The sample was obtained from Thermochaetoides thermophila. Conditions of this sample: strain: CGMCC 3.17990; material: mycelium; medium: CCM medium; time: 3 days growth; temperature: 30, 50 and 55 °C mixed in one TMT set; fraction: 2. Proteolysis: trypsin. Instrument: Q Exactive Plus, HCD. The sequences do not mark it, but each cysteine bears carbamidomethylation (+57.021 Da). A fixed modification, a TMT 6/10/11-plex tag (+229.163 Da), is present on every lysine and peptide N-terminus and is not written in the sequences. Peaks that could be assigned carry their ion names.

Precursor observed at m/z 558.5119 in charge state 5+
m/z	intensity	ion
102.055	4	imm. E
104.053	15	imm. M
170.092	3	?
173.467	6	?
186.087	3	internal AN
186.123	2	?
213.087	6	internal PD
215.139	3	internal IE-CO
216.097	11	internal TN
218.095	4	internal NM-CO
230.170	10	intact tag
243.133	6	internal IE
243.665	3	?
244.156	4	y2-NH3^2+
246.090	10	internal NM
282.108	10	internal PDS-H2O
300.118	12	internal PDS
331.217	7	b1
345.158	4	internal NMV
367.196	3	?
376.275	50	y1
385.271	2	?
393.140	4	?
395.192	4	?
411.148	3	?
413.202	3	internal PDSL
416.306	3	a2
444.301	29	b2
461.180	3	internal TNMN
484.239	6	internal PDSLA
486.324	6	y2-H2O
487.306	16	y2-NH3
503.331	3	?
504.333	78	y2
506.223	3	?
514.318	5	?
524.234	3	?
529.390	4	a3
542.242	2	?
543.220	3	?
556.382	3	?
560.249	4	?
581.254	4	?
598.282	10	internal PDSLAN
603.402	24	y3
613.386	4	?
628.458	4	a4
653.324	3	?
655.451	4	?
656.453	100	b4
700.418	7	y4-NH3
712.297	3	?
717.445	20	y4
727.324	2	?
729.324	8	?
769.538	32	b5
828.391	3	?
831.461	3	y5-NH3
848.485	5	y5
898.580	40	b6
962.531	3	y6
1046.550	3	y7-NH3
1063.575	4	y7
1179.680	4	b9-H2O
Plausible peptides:
1. TILVIEPDSLANMVTNMNVQK [99%]
Mods: only the fixed ones
Calculated monoisotopic mass: 2787.5280 Da
Error: -1.8 ppm
Share of listed intensity explained: 87%
From protein: Glucanase (CTHT_0050750, G0SD43)
Observed mass: 2787.523 Da